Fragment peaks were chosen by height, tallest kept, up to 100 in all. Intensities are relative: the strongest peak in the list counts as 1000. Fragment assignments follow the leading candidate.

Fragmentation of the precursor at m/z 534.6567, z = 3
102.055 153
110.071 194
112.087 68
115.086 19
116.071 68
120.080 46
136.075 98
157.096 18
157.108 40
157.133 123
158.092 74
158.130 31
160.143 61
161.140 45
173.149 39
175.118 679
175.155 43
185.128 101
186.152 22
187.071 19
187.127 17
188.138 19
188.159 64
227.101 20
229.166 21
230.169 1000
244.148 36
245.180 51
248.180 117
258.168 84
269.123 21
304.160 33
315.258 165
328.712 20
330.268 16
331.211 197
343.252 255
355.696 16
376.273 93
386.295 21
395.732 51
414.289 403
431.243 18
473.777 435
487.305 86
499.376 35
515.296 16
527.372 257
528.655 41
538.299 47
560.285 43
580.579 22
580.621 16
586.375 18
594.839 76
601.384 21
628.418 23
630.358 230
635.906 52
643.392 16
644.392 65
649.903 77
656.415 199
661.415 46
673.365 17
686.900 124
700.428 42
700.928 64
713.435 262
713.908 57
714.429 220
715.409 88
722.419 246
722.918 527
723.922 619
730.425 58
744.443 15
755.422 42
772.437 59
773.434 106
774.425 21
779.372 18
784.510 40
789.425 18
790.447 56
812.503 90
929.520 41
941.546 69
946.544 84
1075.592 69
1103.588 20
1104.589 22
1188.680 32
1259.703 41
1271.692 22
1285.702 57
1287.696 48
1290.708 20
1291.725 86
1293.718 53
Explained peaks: 175.118 y1 +R | 304.160 y2 +E | 661.415 y3 +K(tmt) | 331.211 y3^2 | 395.732 y4^2 +E | 946.544 y6 +GV | 473.777 y6^2 | 1075.592 y7 +E | 538.299 y7^2 | 1188.680 y8 +L | 594.839 y8^2 | 1259.703 y9 +A | 630.358 y9^2 | 343.252 b1 +(tmt)-L | 414.289 b2 +A | 527.372 b3 +L | 656.415 b4 +E | 713.435 b5 +G | 812.503 b6 +V | 941.546 b7 +E | 649.903 b8^2 +K(tmt) | 714.429 b9^2 +E | 157.108 y1-H2O | 158.092 y1-NH3 | 644.392 y3-NH3 | 773.434 y4-NH3 | 929.520 y6-NH3 | 315.258 a1 | 386.295 a2 | 499.376 a3 | 628.418 a4 | 784.510 a6 | 528.655 precursor-H2O^3 | 157.096 internal GV | 157.133 internal AL-CO | 185.128 internal AL | 187.071 internal EG | 487.305 internal EK(tmt) | 586.375 internal VEK(tmt) | 643.392 internal GVEK(tmt) | 102.055 immonium E | 112.087 immonium R-NH3 | 230.169 whole tag
ID: (tmt)-LALEGVEK(tmt)ER
How sure: high, 99%
Formula: C65[13C]8H126N16[15N]2O21; Explained intensity: 61%; Source protein: Microtubule-associated protein RP/EB family member 2 (Mapre2, Q8R001); Neutral mass: 1600.948 Da; Stretches of unproven order: none

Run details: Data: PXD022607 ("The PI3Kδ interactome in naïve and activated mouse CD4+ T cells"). Taxon: Mus musculus. Protein digestion was performed with trypsin. MS instrument: Q Exactive Plus | fragmentation: HCD.